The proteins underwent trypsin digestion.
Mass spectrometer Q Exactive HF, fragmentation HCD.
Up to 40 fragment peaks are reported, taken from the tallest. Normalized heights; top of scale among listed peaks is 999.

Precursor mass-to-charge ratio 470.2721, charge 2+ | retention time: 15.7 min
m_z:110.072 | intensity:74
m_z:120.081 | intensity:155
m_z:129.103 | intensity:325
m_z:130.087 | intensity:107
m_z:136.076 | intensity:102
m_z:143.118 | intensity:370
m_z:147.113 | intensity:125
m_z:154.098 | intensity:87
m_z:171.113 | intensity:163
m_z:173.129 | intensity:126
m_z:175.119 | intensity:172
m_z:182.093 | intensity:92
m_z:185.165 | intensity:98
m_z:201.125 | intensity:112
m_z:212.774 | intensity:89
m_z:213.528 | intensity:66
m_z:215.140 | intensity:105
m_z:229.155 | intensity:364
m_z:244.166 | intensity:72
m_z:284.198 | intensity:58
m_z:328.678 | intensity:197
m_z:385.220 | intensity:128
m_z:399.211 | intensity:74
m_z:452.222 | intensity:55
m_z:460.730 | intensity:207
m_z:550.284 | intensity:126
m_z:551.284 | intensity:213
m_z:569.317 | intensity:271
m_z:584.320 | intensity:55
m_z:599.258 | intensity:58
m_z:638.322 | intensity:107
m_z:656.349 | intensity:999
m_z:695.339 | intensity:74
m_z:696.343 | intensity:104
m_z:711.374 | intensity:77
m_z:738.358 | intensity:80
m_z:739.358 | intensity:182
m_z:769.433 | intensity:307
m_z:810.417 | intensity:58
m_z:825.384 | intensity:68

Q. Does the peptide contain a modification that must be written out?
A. No modifications to list.

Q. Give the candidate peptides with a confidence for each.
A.
#1 GLISGLHSR [very strong]

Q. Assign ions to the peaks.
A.
110.072  H immonium
143.118  a2
171.113  b2
173.129  int IS-CO
175.119  y1
201.125  int IS
284.198  b3
328.678  y6^2+
385.220  y7^2+
399.211  y3
569.317  y5
656.349  y6
769.433  y7

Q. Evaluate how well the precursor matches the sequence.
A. m/z (calc) = 470.2722; error = -0.1 ppm.

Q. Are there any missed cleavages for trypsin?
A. No missed cleavages.

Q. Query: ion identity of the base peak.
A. m/z 656.349 represents y6, namely the last 6 residues (SGLHSR), charge 1+.

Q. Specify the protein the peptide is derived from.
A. Uncharacterized protein (LOC101886660, A0A8M2BGK3), residues 162 to 170.